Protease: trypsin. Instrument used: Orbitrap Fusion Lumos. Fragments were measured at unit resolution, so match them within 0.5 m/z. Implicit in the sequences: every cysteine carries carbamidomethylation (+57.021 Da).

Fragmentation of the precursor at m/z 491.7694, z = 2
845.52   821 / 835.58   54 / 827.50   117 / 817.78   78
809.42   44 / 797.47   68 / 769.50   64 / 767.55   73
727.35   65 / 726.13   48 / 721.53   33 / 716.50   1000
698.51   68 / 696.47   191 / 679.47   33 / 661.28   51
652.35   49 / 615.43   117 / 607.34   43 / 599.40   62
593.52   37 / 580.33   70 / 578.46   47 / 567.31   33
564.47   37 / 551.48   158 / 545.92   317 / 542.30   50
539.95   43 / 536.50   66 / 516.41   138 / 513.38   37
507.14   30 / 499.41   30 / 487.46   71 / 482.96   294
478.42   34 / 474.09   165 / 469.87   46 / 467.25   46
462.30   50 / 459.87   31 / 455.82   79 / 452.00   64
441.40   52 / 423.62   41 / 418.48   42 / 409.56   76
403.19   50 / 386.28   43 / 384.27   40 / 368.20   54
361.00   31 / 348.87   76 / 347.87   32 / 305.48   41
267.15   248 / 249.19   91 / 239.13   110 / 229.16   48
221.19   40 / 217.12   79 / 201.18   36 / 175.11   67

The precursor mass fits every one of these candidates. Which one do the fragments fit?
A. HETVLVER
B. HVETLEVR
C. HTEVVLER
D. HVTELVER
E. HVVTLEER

A

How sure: confident, 99%
Fragment annotation:
175.11,y1
239.13,a2
249.19,b2-H2O
267.15,b2
368.20,b3
386.28,y3-NH3
403.19,y3
467.25,b4
482.96,p-H2O++
516.41,y4
580.33,b5
615.43,y5
679.47,b6
698.51,y6-H2O
716.50,y6
827.50,y7-H2O
845.52,y7